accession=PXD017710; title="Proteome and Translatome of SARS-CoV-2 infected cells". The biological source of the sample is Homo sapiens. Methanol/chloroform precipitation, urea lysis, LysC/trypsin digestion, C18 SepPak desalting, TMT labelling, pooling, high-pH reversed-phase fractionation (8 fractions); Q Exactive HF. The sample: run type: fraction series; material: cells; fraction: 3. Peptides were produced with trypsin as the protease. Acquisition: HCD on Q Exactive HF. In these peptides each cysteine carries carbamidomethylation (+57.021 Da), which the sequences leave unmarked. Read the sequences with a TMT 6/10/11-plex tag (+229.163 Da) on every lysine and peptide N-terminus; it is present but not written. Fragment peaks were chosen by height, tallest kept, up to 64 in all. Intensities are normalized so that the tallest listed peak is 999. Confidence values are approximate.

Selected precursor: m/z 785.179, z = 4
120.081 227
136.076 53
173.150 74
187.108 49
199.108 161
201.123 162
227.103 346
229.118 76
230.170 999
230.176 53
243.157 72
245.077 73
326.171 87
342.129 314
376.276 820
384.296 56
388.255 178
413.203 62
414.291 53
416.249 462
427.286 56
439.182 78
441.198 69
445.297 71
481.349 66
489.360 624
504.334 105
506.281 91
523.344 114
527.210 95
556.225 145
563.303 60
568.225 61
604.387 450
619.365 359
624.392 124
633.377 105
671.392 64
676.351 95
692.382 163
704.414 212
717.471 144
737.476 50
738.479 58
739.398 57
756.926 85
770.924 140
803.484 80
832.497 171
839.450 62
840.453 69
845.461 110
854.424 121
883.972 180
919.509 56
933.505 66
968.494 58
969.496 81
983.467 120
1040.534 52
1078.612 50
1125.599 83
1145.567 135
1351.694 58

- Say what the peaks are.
  376.276 y1 +K | 489.360 y2 +L | 604.387 y3 +D | 717.471 y4 +L | 832.497 y5 +D | 416.249 b1 +W | 739.398 b4 +PPE | 854.424 b5 +D | 983.467 b6 +E | 770.924 b9^2 +ISK | 883.972 b11^2 +PE | 933.505 b12^2 +V | 388.255 a1 | 326.171 int PEV | 342.129 int PED | 439.182 int PPED | 441.198 int VPED | 556.225 int PEDVD | 568.225 int PPEDE | 671.392 int SKPE | 230.170 tag ion

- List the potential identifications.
  WPPEDEISKPEVPEDVDLDLK (confident)